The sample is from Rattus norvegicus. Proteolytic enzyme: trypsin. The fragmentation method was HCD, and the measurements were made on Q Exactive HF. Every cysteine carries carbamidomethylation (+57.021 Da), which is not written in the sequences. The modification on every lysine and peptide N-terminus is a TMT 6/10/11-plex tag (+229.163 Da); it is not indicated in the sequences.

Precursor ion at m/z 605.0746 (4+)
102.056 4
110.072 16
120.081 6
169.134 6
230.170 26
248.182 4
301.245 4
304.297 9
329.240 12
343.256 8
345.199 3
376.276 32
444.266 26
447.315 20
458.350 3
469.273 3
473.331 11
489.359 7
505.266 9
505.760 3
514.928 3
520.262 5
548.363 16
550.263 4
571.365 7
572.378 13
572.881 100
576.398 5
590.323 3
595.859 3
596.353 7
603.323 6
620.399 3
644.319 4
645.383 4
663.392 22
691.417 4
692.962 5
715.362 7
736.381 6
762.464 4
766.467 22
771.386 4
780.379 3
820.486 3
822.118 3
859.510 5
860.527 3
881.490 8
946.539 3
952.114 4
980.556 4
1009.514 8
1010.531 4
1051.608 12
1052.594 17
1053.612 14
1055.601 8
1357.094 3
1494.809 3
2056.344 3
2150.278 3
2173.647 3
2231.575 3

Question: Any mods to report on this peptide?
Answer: No modification to report.

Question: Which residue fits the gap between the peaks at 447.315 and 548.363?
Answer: It works out to 101.048, which fits threonine (T) (residue mass 101.048).

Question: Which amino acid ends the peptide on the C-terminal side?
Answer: Lysine (K).

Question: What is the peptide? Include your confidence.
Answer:
- LLDEGHDPVHESPVDTAK	almost certain, 99%

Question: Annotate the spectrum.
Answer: imm(E) = 102.056, imm(H) = 110.072, cleaved tag = 230.170, b1 = 343.256, y1 = 376.276, y2 = 447.315, b7++ = 505.266, b12+++ = 520.262, y3 = 548.363, int. PVHES = 550.263, b3 = 571.365, b9++ = 603.323, y4-H2O = 645.383, y4 = 663.392, b11++ = 736.381, y5 = 762.464, y6 = 859.510, y7 = 946.539, b7 = 1009.514

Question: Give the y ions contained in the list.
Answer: y1, y2, y3, y4, y5, y6 and y7.

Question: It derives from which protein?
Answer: Secretogranin-1 (Chgb, O35314), residues 435 to 452.

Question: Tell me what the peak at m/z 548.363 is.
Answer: m/z 548.363 is y3: the last 3 residues (TAK), charge 1+.

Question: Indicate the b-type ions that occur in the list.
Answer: b1, b3, b7, b9, b11 and b12.